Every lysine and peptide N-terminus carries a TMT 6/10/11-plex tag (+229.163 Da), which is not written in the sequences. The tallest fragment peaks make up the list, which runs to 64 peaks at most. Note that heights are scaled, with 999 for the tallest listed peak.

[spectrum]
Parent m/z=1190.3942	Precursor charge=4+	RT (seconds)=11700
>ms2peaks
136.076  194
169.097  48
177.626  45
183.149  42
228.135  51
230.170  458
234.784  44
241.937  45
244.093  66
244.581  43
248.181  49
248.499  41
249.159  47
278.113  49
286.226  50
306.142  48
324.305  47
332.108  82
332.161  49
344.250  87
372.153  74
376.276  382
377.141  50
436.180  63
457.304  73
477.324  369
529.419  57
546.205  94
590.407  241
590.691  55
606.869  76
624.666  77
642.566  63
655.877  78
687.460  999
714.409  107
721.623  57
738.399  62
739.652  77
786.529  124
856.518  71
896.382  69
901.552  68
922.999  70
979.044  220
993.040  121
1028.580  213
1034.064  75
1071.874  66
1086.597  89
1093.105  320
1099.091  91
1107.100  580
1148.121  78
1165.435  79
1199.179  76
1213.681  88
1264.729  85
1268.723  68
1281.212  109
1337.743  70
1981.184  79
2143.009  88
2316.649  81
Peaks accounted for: y4 at 687.460 | b18++ at 1107.100 | whole tag at 230.170 | y1 at 376.276 | y2 at 477.324 | y3 at 590.407 | imm(Y) at 136.076 | y5 at 786.529 | b16++ at 993.040 | b4 at 714.409 | int TDD at 332.108 | b19-NH3++ at 1148.121 | b10++ at 655.877 | b15+++ at 624.666 | b17-NH3++ at 1034.064 | int NEQ at 372.153 | b2 at 457.304 | y6 at 901.552 | int NE at 244.093 | b18+++ at 738.399 | int NI at 228.135 | int YN at 278.113 | int PFS at 332.161
Suggested sequence: RAQEAVVNGRPFSETLVEVLYNINEQLQTDDVDVPLTK
Confidence in the match: probable
Elemental formula: C204[13C]8H343N53[15N]2O68
Cleavages seen: 12 of 37
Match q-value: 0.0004
Neutral mass: 4757.548 Da
Residues whose order the peaks leave open: R1-A2, Q3-E4, A5-R10, P11-T15, V17-E18, V19-V32

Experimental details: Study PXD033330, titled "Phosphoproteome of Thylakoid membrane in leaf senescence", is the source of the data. Sample source (organism): Arabidopsis thaliana. Recorded for this sample: material: leaf thylakoid membrane; extract: phosphopeptides (Fe3+-NTA IMAC enrichment); fraction: 03. The protease here was trypsin. Instrument of acquisition: Q Exactive.